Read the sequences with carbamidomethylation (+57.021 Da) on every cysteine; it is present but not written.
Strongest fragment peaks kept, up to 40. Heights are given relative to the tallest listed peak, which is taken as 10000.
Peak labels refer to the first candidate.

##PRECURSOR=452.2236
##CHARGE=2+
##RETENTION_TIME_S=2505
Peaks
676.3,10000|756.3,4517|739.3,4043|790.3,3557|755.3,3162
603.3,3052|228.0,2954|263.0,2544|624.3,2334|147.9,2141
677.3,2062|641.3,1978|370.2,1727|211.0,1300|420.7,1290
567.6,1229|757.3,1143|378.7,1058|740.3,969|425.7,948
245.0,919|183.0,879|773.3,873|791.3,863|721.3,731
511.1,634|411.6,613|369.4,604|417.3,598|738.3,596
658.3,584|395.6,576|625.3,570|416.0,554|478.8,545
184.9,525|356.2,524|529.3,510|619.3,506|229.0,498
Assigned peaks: 676.3 (y6); 756.3 (b7); 739.3 (b7-NH3); 790.3 (y7); 228.0 (b2); 263.0 (y2); 624.3 (b6-NH3); 147.9 (y1); 677.3 (y6 isotope); 641.3 (b6); 211.0 (b2-NH3); 757.3 (b7 isotope); 378.7 (b7++); 740.3 (b7-NH3 isotope); 245.0 (y2-H2O); 773.3 (y7-NH3); 791.3 (y7 isotope); 511.1 (b5-NH3); 738.3 (b7-H2O); 658.3 (y6-H2O); 395.6 (y7++); 625.3 (b6-NH3 isotope); 619.3 (y5)
First choice: LNGKDIDE, very strong
Molecular formula: C37H62N10O16; Calculated monoisotopic mass: 902.4345 Da; Mass error: -2.1 ppm; Share of listed intensity explained: 72%; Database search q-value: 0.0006; Protein: Large ribosomal subunit protein P2A (rpp201, P08094); Protein's organism: Schizosaccharomyces pombe; Observed mass: 902.433 Da; Order not fixed by the main ion series: K4-I6

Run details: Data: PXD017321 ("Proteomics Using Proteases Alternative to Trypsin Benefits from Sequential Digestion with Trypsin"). The sample was obtained from Schizosaccharomyces pombe OY26. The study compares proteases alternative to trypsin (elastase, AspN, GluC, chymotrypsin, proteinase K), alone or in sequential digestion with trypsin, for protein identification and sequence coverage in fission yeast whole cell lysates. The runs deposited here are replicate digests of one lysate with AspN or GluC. Conditions of this sample: strain: oy26; material: whole cell lysate; extract: in-gel digest with GluC. Peptides were produced with Glu-C as the protease. The instrument was LTQ Orbitrap Elite, and the fragmentation method was CID. Expect fragment mass errors of up to 0.5 m/z.